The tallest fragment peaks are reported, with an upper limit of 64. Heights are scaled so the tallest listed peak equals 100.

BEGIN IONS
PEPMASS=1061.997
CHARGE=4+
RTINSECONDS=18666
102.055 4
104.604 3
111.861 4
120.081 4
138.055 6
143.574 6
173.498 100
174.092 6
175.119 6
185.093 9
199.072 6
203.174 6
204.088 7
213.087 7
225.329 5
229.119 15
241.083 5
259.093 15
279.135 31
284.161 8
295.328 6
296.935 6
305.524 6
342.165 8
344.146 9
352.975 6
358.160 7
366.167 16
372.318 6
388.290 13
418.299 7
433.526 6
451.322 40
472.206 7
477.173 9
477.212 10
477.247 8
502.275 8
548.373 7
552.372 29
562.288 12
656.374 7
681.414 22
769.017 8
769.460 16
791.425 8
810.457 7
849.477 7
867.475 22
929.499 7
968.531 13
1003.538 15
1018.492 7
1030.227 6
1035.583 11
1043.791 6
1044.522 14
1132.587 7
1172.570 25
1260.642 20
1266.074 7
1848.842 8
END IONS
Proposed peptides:
* [Acetyl]-ADIDNK[TMTpro]EQSELDQDLEDVEEVEEEETGEETK[TMTpro] (prob. 0.90)
Formula: C163[13C]14H280N38[15N]4O77; Intensity explained: 32%; Backbone bonds with an ion: 10 of 30; Neutral mass: 4243.959 Da
Marked peaks: 451.322: y1, 552.372: y2, 681.414: y3, 867.475: y5, 1260.642: b8, 1003.538: b6, 968.531: y6, 344.146: int. DID, 791.425: int. DNK[TMTpro]E, 502.275: b6^2+, 342.165: b3, 849.477: y5-H2O, 358.160: int. ELD, 472.206: int. LDQD, 1132.587: b7, 810.457: y4, 102.055: E immonium

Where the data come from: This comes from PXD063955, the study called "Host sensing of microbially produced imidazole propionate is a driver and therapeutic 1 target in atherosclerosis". The sample was obtained from Mus musculus. The peptides come from proteins digested with trypsin. Instrument = Orbitrap Fusion; fragmentation = HCD.